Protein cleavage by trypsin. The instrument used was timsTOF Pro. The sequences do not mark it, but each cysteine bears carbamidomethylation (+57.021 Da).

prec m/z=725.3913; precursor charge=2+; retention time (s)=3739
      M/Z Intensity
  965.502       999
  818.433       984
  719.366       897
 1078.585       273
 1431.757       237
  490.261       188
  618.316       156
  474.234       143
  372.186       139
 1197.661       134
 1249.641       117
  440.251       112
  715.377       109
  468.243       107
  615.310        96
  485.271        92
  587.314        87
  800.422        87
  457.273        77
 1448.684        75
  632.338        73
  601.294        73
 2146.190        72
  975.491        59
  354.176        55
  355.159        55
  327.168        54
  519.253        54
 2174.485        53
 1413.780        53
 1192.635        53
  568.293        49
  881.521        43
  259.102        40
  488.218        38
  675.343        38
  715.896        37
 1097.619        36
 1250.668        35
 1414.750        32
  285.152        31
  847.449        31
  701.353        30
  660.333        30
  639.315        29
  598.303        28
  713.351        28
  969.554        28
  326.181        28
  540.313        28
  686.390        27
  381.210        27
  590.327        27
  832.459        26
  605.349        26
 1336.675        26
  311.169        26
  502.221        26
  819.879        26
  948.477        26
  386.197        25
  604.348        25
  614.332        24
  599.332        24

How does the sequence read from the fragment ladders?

The precursor ion (m/z 725.3913, charge 2+) has a neutral mass of 1448.768 Da.

y series, C-terminal end first, starting from the mass of water plus a proton (19.018):
y 490.261: +471.243 = a gap, left open
y 618.316: +128.055 = Q
y 719.366: +101.050 = T
y 818.433: +99.067 = V
y 965.502: +147.069 = F
y 1078.585: +113.083 = L/I
y 1192.635: +114.050 = N
y 1249.641: +57.006 = G
y 1336.675: +87.034 = S
Gap from the last y ion to MH+: 113.10 = L/I

b series, N-terminal end first, starting from the mass of a proton (1.007):
b 372.186: +371.179 = a gap, left open
b 485.271: +113.085 = L/I
b 632.338: +147.067 = F
b 832.459: +200.121 = a gap that could be L/I + S, or T + V

Reading, N- to C-terminus: LSGNLFVTQ<gap 471.243> (unresolved stretches are given as masses). I and L are not distinguished.

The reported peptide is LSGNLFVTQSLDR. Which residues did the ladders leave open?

Gap 471.243 -> SLDR (471.244)
Peptide mass: 1448.762 Da (calculated).

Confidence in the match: 99%
Matched peaks: 490.261 [y4], 618.316 [y5], 719.366 [y6], 818.433 [y7], 965.502 [y8], 1078.585 [y9], 1192.635 [y10], 1249.641 [y11], 1336.675 [y12], 372.186 [b4], 485.271 [b5], 632.338 [b6], 832.459 [b8], 601.294 [y5-NH3], 701.353 [y6-H2O], 800.422 [y7-H2O], 948.477 [y8-NH3], 660.333 [y12-NH3 2+], 354.176 [b4-H2O], 355.159 [b4-NH3], 468.243 [b5-NH3], 614.332 [b6-H2O], 615.310 [b6-NH3], 457.273 [a5], 259.102 [internal SGN]